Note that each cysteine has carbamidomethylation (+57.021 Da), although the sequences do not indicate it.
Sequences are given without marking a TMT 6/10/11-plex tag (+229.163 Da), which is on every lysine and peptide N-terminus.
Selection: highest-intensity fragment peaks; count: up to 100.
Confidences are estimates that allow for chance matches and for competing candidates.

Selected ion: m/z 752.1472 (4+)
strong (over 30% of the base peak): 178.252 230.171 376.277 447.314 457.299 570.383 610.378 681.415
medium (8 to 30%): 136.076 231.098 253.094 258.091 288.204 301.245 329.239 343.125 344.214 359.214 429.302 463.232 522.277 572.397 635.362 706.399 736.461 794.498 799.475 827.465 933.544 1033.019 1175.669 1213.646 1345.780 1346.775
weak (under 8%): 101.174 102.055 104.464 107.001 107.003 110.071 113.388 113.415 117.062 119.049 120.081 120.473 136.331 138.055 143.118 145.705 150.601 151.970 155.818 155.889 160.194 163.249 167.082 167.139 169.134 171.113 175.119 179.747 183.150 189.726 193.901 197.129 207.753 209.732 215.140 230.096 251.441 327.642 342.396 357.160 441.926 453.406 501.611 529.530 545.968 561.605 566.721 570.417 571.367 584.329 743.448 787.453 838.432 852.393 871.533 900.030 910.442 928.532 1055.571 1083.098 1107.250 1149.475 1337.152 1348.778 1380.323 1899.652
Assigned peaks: y1 at 376.277, y2 at 447.314, y3 at 610.378, y4 at 681.415, y5 at 794.498, b1 at 344.214, b2 at 457.299, b3 at 570.383, b5 at 827.465, b7 at 1055.571, b9 at 1213.646, b13^2+ at 838.432, b16^2+ at 1033.019, a2 at 429.302, a5 at 799.475, PCV internal at 357.160, PIHD internal at 463.232, imm(E) at 102.055, imm(H) at 110.071, imm(Y) at 136.076, tag ion at 230.171
Candidate sequences:
1) NIIPCVEGTPIHDIM(+15.99)EM(+15.99)IAYAK	0.99
Chemical formula: C127[13C]8H219N29[15N]2O39S3; Monoisotopic mass: 3004.5478 Da; Source protein: CoA-binding domain protein (Dhaf_3087, B8G049); Residues: 93-114; Taxon: Desulfitobacterium hafniense

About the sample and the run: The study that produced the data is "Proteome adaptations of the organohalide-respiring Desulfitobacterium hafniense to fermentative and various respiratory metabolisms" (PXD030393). The analysed material came from Desulfitobacterium hafniense DCB-2. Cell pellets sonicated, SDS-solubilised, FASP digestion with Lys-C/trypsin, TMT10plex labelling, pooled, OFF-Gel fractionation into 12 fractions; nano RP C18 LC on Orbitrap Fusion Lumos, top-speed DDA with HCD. Experimental condition: strain: DCB-2; material: cells; extract: OFF-Gel peptide fraction; fraction: 02. Proteolytic enzyme: trypsin. Fragment spectra were generated by HCD and measured on Orbitrap Fusion Lumos.